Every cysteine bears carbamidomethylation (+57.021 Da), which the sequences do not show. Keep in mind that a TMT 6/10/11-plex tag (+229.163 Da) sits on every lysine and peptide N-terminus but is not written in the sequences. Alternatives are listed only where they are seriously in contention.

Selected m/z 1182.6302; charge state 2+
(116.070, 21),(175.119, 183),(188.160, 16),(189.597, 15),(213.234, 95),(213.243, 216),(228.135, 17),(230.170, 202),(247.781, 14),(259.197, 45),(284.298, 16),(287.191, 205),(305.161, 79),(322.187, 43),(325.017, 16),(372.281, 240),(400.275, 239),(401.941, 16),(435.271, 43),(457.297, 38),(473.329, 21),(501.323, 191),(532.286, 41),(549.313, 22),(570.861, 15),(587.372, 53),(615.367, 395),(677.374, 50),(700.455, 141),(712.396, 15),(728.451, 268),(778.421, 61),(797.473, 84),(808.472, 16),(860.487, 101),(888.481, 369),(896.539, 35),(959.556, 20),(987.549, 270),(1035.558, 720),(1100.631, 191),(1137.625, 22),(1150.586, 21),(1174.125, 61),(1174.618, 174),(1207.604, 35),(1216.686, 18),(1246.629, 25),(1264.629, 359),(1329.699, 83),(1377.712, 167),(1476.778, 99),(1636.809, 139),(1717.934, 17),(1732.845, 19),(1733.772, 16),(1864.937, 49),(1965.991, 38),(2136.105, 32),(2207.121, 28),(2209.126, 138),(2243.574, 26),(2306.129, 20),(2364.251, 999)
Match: GITNLCVIGGDGSLTGANIFR, strong, 90%; else GITNLCVIGGDGSLTGANLFR, very weak, 10%
Calculated monoisotopic mass: 2363.2470 Da
Residues the ladder does not order: G12-L14, G16-A17
Peak labels (top candidate): 175.119 is y(1), 228.135 is internal NL, 230.170 is whole tag, 259.197 is a(1), 287.191 is b(1), 305.161 is y(2)-NH3, 322.187 is y(2), 372.281 is a(2), 400.275 is b(2), 435.271 is y(3), 473.329 is a(3), 501.323 is b(3), 532.286 is y(4)-NH3, 549.313 is y(4), 587.372 is a(4), 615.367 is b(4), 677.374 is y(6), 700.455 is a(5), 728.451 is b(5), 778.421 is y(7), 860.487 is a(6), 888.481 is b(6), 959.556 is a(7), 987.549 is b(7), 1035.558 is y(10), 1100.631 is b(8), 1150.586 is y(11), 1174.125 is precursor-NH3 2+, 1207.604 is y(12), 1264.629 is y(13), 1329.699 is b(11), 1377.712 is y(14), 1476.778 is y(15), 1636.809 is y(16), 2364.251 is precursor

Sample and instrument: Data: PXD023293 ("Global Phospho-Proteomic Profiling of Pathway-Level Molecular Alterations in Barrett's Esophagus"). The biological material was derived from Homo sapiens. Recorded for this sample: material: esophageal biopsy; multiplexed: Barrett's esophagus, paired adjacent normal and non-Barrett's control biopsies. The digestion used trypsin. The instrument in this experiment was Q Exactive HF-X. Fragment m/z values are singly charged equivalents where a charge could be assigned, and as recorded otherwise.